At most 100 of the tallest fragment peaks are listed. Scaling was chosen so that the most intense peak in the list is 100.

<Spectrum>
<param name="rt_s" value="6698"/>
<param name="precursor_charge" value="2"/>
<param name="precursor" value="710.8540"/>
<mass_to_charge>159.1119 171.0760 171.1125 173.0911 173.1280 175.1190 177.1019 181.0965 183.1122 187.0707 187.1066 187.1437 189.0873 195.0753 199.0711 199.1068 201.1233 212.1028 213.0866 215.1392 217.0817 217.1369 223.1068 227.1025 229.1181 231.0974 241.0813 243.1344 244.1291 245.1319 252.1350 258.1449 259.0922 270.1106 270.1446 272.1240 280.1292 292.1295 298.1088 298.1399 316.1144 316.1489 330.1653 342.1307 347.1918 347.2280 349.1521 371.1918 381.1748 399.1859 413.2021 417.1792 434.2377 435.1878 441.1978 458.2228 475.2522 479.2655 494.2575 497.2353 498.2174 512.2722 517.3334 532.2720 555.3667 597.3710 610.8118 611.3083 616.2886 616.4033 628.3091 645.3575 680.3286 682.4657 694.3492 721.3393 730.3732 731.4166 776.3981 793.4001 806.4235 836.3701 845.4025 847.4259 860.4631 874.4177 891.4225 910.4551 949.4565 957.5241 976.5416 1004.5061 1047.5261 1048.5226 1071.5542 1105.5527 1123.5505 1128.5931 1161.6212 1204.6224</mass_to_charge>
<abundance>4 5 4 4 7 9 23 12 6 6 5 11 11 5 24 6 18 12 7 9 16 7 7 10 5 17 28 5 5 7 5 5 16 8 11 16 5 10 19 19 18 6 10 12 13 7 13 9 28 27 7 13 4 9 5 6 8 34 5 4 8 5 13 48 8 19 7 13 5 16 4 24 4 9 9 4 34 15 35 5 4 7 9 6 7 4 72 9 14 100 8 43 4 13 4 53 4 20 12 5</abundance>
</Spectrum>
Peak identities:
mz,ion
347.19,y3 +AEK
475.25,y4 +Q
532.27,y5 +G
645.36,y6 +L
776.40,y7 +M
891.42,y8 +D
1004.51,y9 +L
1105.55,y10 +T
1204.62,y11 +V
217.08,b2 +ES
316.15,b3 +V
258.14,y2-18
330.17,y3-17
458.22,y4-17
199.07,b2-18
298.14,b3-18
399.19,b4-18
512.27,b5-18
189.09,a2
417.18,DMLG internal
Rank 1: ESVTLDMLGQAEK
How sure: 0.99
Chemical formula: C59H101N15O23S
Calculated mass: 1419.6915 Da
Error: +1.3 ppm
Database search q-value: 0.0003
From protein: Chaperonin GroEL (groEL, O67943)
Protein positions: 310-322
Taxon: Aquifex aeolicus
Specificity: one end was not made by the enzyme
Order not fixed by the main ion series: E1-S2, A11-K13

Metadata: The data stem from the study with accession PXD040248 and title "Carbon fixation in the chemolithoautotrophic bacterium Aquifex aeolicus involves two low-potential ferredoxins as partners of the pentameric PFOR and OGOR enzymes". The specimen is from Aquifex aeolicus. The protease used was trypsin. The mass spectrometer used was Q Exactive, with HCD as the fragmentation method.